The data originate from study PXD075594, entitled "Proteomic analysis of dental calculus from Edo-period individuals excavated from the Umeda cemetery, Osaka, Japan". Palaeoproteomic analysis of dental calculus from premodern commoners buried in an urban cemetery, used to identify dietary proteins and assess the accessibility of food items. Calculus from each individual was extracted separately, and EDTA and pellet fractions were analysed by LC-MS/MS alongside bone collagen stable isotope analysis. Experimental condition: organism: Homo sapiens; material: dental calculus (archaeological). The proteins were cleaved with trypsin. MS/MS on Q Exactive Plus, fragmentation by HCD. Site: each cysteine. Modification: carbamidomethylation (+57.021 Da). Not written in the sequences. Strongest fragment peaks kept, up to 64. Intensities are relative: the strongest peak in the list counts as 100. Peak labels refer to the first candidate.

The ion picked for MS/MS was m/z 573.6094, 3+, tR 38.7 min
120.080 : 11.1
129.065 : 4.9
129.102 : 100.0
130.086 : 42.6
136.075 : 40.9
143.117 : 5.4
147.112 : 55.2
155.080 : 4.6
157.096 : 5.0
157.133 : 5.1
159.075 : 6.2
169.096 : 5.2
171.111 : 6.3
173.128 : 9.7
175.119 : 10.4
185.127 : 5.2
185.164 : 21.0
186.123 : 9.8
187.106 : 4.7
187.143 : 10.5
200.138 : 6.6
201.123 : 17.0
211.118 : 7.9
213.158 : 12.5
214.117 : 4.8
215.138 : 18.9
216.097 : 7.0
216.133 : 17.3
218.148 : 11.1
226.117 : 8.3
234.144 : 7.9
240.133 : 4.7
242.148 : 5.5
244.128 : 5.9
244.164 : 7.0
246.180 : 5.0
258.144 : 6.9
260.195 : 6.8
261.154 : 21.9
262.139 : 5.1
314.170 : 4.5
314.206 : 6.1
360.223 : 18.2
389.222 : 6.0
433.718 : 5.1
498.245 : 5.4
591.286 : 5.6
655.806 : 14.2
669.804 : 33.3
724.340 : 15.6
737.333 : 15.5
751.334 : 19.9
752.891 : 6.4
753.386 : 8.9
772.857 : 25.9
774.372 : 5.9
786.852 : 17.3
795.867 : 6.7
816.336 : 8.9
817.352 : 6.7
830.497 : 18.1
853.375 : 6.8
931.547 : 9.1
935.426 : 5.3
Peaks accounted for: y1 +K (147.112); y2 +A (218.148); y7 2+ (433.718); y8 2+ +E (498.245); b6 (724.340); b7 +E (853.375); b11 2+ (669.804); b12 2+ +Y (751.334); b13 2+ +A (786.852); y1-H2O (129.102); y1-NH3 (130.086); y2-H2O (200.138); y2-NH3 (201.123); y12-H2O 2+ (737.333); b2-NH3 (211.118); imm. F (120.080); imm. Y (136.075)
Top hit: ARAFYDEQ[+0.9840]RAEYAK
Reliability: likely, 80%
Other candidates: none found